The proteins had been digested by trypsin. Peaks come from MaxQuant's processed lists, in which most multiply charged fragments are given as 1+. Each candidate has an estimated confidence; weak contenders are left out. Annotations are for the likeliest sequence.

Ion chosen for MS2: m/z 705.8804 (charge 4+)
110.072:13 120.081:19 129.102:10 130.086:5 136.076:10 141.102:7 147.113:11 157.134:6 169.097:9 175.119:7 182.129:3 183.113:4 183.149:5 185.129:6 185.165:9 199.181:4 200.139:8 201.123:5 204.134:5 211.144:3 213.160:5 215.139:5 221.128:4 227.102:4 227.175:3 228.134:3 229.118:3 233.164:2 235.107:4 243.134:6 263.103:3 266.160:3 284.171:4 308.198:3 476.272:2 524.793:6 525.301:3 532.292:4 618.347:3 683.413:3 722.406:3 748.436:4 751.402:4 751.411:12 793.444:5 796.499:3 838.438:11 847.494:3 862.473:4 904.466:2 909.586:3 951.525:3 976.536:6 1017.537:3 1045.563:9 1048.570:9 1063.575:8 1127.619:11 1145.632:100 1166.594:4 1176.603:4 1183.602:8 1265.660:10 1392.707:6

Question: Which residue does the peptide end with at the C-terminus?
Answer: The residue is lysine (K).

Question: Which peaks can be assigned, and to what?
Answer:
ion	m/z
y10	1145.632
imm. H	110.072
y6	751.411
y7	838.438
y10-H2O	1127.619
y1	147.113
y1-H2O	129.102
b12	1265.660
y9	1048.570
a2	185.165
internal PA	169.097
b10-H2O	1045.563
b10	1063.575
internal PA-CO	141.102
internal AL	185.129
y9^2	524.793
b9	976.536
internal AL-CO	157.134
internal LE	243.134
internal PI-CO	183.149
y1-NH3	130.086
b2	213.160
internal IS	201.123
internal LE-CO	215.139
y2	284.171
b7	748.436
b10^2	532.292
internal IS-H2O	183.113
b11-H2O	1176.603
internal EP	227.102
y2-H2O	266.160
internal PPI	308.198
y8	951.525
internal PI	211.144
internal LD	229.118
b8	847.494
y8^2	476.272

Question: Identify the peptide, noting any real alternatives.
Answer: {"VLDIVHAVESMALEPAPPISPELQHK": "very strong"}

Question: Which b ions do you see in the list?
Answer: b2, b7, b8, b9, b10 and b12.

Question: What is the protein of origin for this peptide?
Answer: Protein lap4 isoform X1 (LOC118269574, A0A9R0ED79, Spodoptera frugiperda), residues 1507 to 1532 (other genes whose proteins hold it: 2).

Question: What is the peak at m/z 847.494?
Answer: The peak at m/z 847.494 is the ion b8, which here means the first 8 residues (VLDIVHAV), charge 1+.